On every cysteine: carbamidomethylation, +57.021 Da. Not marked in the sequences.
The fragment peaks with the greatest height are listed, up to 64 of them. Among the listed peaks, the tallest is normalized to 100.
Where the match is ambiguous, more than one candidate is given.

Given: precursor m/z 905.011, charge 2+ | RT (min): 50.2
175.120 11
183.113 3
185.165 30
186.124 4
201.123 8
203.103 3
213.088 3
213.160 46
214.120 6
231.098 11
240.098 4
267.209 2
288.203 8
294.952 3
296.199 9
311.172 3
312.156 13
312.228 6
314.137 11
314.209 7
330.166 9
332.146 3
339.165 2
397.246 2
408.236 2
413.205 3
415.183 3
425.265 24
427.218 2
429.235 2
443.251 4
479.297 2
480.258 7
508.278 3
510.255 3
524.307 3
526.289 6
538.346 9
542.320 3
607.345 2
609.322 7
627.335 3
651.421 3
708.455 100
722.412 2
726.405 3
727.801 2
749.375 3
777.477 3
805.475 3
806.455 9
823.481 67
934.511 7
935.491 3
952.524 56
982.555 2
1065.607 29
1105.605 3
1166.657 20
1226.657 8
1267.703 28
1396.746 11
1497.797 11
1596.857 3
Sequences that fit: {"VLVTETTLEN[Deamidated]GLIHLR": 0.99}
Chemical formula: C80H137N21O26
Explained intensity: 85%
Marked peaks: y_1 175.120, y_2 288.203, y_3 425.265, y_4 538.346, y_6 708.455, y_7 823.481, y_8 952.524, y_9 1065.607, y_10 1166.657, y_11 1267.703, y_12 1396.746, y_13 1497.797, y_14 1596.857, b_2 213.160, b_3 312.228, b_5 542.320, y_3-NH3 408.236, y_7-NH3 806.455, y_8-H2O 934.511, y_8-NH3 935.491, b_5-H2O 524.307, b_7-H2O 726.405, a_2 185.165, internal VT-H2O 183.113, internal VT 201.123, internal TT 203.103, internal TE-H2O 213.088, internal TE 231.098, internal LVT-H2O 296.199, internal VTE-H2O 312.156, internal TET-H2O 314.137, internal LVT 314.209, internal VTE 330.166, internal TET 332.146, internal LEN[Deamidated]G 415.183, internal LVTE 443.251

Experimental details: Organism(s): Homo sapiens. Fragmented by HCD.